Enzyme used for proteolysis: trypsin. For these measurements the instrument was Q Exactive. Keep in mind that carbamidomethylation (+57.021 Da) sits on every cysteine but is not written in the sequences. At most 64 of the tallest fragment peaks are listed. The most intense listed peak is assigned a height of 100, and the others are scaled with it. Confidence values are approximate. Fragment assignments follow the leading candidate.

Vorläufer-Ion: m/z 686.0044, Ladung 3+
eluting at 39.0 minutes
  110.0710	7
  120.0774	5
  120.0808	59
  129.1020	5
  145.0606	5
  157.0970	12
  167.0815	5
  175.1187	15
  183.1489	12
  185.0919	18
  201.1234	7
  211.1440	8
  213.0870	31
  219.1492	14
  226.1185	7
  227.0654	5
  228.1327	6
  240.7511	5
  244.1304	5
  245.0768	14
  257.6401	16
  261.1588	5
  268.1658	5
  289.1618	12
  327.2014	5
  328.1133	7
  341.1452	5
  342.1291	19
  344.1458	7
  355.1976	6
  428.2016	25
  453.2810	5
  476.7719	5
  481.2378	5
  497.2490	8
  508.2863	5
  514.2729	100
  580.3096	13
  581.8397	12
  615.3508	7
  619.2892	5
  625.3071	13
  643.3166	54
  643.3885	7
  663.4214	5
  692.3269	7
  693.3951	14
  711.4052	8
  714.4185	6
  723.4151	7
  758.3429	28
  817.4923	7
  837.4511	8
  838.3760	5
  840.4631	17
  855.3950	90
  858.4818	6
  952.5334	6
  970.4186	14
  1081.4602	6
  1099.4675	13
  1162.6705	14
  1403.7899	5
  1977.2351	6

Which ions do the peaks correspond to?
imm F = 120.0808, a2 = 129.1020, int. GS = 145.0606, b2 = 157.0970, int. SP-H2O = 167.0815, y1 = 175.1187, int. PL-CO = 183.1489, int. SP = 185.0919, int. SL = 201.1234, int. PL = 211.1440, int. DP = 213.0870, b3-H2O = 226.1185, int. ED-H2O = 227.0654, b3 = 244.1304, int. ED = 245.0768, y4²⁺ = 257.6401, int. LF = 261.1588, int. PLG = 268.1658, y2 = 289.1618, int. DPD = 328.1133, int. EDP = 342.1291, int. VED = 344.1458, int. GSPL = 355.1976, y7²⁺ = 428.2016, y4-NH3 = 497.2490, y4 = 514.2729, b7-H2O = 580.3096, int. PLGSLF = 615.3508, y5-H2O = 625.3071, y5 = 643.3166, b8-H2O = 693.3951, b8 = 711.4052, y6 = 758.3429, y7-NH3 = 838.3760, b9-H2O = 840.4631, y7 = 855.3950, y8 = 970.4186, y9-H2O = 1081.4602, y9 = 1099.4675

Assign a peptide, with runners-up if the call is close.
VGSPLGSLFVEDPDEPQNR (confident, 99%)